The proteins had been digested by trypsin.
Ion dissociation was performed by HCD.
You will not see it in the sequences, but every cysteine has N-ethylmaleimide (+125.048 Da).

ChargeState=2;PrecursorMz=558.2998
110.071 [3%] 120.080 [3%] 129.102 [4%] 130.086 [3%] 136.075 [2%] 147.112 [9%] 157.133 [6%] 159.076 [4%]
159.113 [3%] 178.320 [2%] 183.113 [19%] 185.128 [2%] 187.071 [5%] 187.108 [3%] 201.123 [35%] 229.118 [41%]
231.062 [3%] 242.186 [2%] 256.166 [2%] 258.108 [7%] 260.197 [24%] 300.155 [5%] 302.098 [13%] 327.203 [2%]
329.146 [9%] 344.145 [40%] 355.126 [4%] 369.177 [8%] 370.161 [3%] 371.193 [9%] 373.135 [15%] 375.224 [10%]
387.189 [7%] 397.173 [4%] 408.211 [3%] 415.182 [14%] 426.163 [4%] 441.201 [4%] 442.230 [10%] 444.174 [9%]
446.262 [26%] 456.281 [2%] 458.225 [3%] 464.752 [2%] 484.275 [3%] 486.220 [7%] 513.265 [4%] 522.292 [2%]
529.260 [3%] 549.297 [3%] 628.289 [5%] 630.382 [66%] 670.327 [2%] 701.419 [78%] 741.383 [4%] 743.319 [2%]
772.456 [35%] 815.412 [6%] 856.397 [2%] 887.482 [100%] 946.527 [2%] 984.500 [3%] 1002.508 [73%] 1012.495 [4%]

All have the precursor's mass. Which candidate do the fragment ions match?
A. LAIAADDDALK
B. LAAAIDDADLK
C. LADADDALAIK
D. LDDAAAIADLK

The answer is D. In terms of matched b and y ions, the counts are 6 for A, 10 for B, 9 for C and 15 for D.

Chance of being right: 0.99
Ions assigned: 129.102 -> y1-H2O; 130.086 -> y1-NH3; 147.112 -> y1; 157.133 -> internal AI-CO; 159.076 -> internal DA-CO; 185.128 -> internal AI; 187.071 -> internal DA; 201.123 -> a2; 229.118 -> b2; 231.062 -> internal DD; 242.186 -> y2-H2O; 256.166 -> internal AAI; 258.108 -> internal DAA; 260.197 -> y2; 300.155 -> internal IAD; 302.098 -> internal DDA; 327.203 -> internal AAAI; 329.146 -> internal DAAA; 344.145 -> b3; 371.193 -> internal AIAD; 373.135 -> internal DDAA; 375.224 -> y3; 387.189 -> a4; 397.173 -> b4-H2O; 415.182 -> b4; 446.262 -> y4; 458.225 -> a5; 486.220 -> b5; 549.297 -> parent-H2O²⁺; 630.382 -> y6; 701.419 -> y7; 741.383 -> b8; 772.456 -> y8; 856.397 -> b9; 887.482 -> y9; 984.500 -> y10-H2O; 1002.508 -> y10